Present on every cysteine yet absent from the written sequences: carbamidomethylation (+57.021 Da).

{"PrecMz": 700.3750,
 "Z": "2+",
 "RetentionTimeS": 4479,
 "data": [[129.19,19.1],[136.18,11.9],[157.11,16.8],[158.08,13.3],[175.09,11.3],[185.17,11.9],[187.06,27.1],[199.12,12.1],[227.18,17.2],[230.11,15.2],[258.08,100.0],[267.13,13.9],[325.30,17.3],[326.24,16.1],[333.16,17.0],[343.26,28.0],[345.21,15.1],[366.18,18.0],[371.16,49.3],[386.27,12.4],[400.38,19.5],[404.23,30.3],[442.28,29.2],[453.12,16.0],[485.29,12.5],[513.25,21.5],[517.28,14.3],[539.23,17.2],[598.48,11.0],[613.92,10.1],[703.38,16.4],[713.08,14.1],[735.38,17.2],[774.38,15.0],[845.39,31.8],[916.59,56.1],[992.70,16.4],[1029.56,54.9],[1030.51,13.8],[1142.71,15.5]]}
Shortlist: {"ADAIIAAAGEIAEGK": "very high, 99%"}
Formula: C60H102N16O22 | Monoisotopic mass: 1398.7355 Da | Precursor error: -0.0 ppm | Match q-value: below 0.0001 | Source protein: Fumarate hydratase class II (fumC, A0R2U8) | Position in protein: 74-88 | Species: Mycolicibacterium smegmatis | Measured neutral mass: 1398.735 Da | Residues whose order the peaks leave open: A1-D2, G9-E10, E13-K15
Peaks accounted for: 333.16 -> y3 | 404.23 -> y4 | 517.28 -> y5 | 703.38 -> y7 | 774.38 -> y8 | 845.39 -> y9 | 916.59 -> y10 | 1029.56 -> y11 | 1142.71 -> y12 | 187.06 -> b2 | 258.08 -> b3 | 371.16 -> b4 | 129.19 -> y1-H2O | 386.27 -> y4-H2O | 230.11 -> a3 | 343.26 -> a4 or y7-H2O^2 | 1030.51 -> y11 13C

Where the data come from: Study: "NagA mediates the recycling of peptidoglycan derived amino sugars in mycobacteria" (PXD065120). The sample was prepared from Mycolicibacterium smegmatis. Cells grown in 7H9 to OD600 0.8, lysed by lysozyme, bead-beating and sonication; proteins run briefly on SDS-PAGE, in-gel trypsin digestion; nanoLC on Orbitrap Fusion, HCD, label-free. Digestion was done with trypsin. Acquisition instrument: Orbitrap Fusion. Expect fragment mass errors of up to 0.5 m/z.